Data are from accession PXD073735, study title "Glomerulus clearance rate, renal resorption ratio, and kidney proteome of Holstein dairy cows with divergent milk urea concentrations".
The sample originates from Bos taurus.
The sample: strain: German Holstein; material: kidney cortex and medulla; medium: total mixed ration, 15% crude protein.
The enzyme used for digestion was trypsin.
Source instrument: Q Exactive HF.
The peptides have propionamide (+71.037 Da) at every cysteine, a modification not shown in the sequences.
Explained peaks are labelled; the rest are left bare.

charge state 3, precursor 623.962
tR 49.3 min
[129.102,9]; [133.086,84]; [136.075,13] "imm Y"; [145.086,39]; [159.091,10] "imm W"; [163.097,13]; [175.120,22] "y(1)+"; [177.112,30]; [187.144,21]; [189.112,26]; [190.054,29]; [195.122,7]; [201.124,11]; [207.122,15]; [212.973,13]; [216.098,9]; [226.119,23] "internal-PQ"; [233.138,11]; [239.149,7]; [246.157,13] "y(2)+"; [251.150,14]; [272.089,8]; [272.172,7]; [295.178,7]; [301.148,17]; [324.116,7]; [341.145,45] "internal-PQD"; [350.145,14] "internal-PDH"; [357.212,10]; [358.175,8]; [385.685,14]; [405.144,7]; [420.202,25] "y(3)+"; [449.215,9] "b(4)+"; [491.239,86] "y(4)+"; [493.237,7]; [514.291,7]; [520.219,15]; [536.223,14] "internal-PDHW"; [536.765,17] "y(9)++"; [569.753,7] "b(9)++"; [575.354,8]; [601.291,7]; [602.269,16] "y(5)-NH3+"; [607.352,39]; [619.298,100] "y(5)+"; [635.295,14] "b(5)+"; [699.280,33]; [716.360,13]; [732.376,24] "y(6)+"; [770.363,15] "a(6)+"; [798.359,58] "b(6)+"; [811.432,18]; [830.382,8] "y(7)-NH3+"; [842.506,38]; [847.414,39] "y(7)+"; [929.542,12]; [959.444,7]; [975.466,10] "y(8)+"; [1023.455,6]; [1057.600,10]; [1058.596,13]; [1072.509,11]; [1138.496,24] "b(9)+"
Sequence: VPDHWYPQDLQACAR, probability 0.99
Modified residues: only the fixed ones
Share of listed intensity explained: 48%
Backbone bonds with an ion: 11 of 14
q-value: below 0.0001
Species: Bos taurus
Residues whose order the peaks leave open: V1-H4